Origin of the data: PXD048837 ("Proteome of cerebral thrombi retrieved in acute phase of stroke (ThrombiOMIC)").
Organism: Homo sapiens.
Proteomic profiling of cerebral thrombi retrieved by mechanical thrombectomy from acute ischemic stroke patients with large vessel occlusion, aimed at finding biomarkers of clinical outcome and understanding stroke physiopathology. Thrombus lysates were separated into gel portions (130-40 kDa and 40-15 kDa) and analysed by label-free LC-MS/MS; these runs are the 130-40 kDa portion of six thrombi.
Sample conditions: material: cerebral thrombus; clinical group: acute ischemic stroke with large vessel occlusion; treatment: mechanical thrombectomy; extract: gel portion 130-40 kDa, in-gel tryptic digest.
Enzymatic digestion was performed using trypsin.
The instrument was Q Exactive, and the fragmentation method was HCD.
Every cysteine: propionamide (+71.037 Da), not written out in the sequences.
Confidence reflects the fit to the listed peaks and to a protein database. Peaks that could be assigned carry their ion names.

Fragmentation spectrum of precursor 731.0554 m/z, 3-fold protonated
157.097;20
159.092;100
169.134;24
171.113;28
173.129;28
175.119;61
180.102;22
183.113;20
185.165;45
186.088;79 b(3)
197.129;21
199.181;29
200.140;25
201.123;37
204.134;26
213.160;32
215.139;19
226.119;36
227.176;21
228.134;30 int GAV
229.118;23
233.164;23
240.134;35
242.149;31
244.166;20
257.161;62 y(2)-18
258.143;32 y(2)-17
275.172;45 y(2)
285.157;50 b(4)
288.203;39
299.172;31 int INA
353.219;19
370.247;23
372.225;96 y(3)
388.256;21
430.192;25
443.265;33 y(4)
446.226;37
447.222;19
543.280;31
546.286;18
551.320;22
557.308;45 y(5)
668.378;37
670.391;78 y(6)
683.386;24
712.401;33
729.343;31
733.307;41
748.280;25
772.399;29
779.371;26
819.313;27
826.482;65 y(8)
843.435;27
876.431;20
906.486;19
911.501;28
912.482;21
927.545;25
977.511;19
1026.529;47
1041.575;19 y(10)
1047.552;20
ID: GGAVLGSLQFGYNTGVINAPQK
Estimated probability: 90%
Modifications: none
Chemical formula: C98H155N27O30
Share of listed intensity explained: 31%
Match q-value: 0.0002
From protein: Solute carrier family 2, facilitated glucose transporter member 1 (SLC2A1, P11166)
Position in protein: 17-38
Measured neutral mass: 2190.144 Da
Specificity: one end was not made by the enzyme